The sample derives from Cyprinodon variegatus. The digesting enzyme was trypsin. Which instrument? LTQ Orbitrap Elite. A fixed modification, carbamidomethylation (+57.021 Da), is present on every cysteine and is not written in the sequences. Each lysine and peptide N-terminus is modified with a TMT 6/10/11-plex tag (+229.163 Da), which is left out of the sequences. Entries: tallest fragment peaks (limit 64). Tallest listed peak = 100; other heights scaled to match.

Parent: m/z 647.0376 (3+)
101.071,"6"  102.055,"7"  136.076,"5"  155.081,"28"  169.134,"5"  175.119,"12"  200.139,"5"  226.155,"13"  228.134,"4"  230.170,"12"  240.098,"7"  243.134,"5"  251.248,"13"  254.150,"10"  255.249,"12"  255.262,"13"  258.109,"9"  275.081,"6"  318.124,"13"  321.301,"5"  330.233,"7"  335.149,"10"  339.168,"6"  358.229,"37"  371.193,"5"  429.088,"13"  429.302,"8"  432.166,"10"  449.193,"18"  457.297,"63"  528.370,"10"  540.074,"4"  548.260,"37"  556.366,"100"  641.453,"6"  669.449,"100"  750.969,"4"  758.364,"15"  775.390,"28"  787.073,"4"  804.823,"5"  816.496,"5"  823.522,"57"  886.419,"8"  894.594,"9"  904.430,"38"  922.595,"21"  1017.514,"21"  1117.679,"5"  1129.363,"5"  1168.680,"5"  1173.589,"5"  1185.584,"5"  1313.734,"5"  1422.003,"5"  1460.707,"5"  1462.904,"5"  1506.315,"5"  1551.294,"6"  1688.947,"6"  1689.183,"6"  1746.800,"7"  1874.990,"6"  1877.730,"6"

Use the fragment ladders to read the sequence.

For the precursor at m/z 647.0376 in charge state 3+, the neutral mass is 1938.091 Da.

y series (read from the C-terminus; start 19.018, water plus a proton):
y1 175.119: +156.101 = R
y2 335.149: +160.030 = C(+57.02)
y3 449.193: +114.044 = N
y4 548.260: +99.067 = V
y6 775.390: +227.130 = a gap that could be A + R, or L/I + N, or Q + V
y7 904.430: +129.040 = E
y8 1017.514: +113.084 = L/I
From the last y ion to the intact peptide (MH+): 921.58 = a stretch that the mass alone does not identify

b ions in order from the N-terminus, measured from a proton (1.007):
b1 358.229: +357.222 = Q with the terminal +229.16
b2 457.297: +99.068 = V
b3 556.366: +99.069 = V
b4 669.449: +113.083 = L/I
b6 823.522: +154.073 = a gap that could be G + P
b7 922.595: +99.073 = V

Combined: QVVL[154.073 Da]VLE[227.130 Da]VNCR. These steps give only the mass of each gap. L = Leu or Ile.

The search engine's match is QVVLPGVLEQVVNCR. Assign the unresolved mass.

Gap 154.073 -> PG (154.074)
Gap 227.130 -> QV (227.127)
The peptide's calculated mass is 1938.092 Da.

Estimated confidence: firm
Peak assignments: b4 (669.449), b3 (556.366), b2 (457.297), b6 (823.522), y7 (904.430), b1 (358.229), y4 (548.260), y6 (775.390), int. PG (155.081), b7 (922.595), y8 (1017.514), y3 (449.193), y6-NH3 (758.364), y2-NH3 (318.124), cleaved tag (230.170), y1 (175.119), a3 (528.370), y3-NH3 (432.166), int. PGV (254.150), y2 (335.149), int. EQ (258.109), a7 (894.594), y7-H2O (886.419), a2 (429.302), a1 (330.233), Imm-E (102.055), int. EQ-H2O (240.098), int. NC (275.081), a4 (641.453), Imm-Q (101.071), int. LE (243.134), int. LEQ (371.193), int. QV-CO (200.139), int. QV (228.134)